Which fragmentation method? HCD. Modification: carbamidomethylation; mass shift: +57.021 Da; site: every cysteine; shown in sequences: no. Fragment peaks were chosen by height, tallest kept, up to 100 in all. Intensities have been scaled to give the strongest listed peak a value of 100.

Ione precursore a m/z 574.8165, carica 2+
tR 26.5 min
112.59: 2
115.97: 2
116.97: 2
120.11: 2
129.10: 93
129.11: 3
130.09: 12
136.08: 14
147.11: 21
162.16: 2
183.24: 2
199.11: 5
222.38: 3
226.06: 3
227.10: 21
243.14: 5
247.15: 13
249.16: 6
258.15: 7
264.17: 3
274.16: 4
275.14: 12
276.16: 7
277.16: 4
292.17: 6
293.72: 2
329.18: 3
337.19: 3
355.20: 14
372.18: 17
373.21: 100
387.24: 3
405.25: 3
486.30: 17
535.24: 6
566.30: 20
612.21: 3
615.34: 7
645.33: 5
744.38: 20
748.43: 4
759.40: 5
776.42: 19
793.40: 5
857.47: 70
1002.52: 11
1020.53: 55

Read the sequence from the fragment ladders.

Since the precursor at m/z 574.8165 has charge 2+, its neutral mass is 1147.618 Da.

The y ions, taken from the C-terminus, build up from water plus a proton (19.018):
y1 147.11: +128.09 = K
y2 276.16: +129.05 = E
y3 373.21: +97.05 = P
y4 486.30: +113.09 = L/I
y5 615.34: +129.04 = E
y6 744.38: +129.04 = E
y7 857.47: +113.09 = L/I
y8 1020.53: +163.06 = Y
MH+ exceeds the last y ion by 128.10, corresponding to K

With a proton (1.007) as the starting point, the b ladder from the N-terminus reads:
b2 292.17: +291.16 = a gap that may be K + Y (this step gives no order)
b3 405.25: +113.08 = L/I
b? 776.42: +371.17 = a gap (residues unknown)
b? 1002.52: +226.10 = a gap that may be E + P (this step gives no order)
MH+ - H2O - last b ion: 128.10 = K

Matched peptide: KYLEELPEK. Calculated mass: 1147.612 Da. The steps do not tell L from I, so the letters chosen there are not shown by the ladders.

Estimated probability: 0.99
Explained peaks:
129.10 → y1-H2O+
130.09 → y1-NH3+
136.08 → imm Y
147.11 → y1+
199.11 → internal PE-CO
227.10 → internal PE
243.14 → internal LE
249.16 → internal YL-CO
258.15 → y2-H2O+
264.17 → a2+
274.16 → b2-H2O+
275.14 → b2-NH3+
276.16 → y2+
277.16 → internal YL
292.17 → b2+
355.20 → y3-H2O+
372.18 → internal LEE
373.21 → y3+
387.24 → b3-H2O+
405.25 → b3+
486.30 → y4+
535.24 → internal YLEE
566.30 → p-NH3++
615.34 → y5+
645.33 → b5-H2O+
744.38 → y6+
748.43 → a6+
759.40 → b6-NH3+
776.42 → b6+
857.47 → y7+
1002.52 → b8+
1020.53 → y8+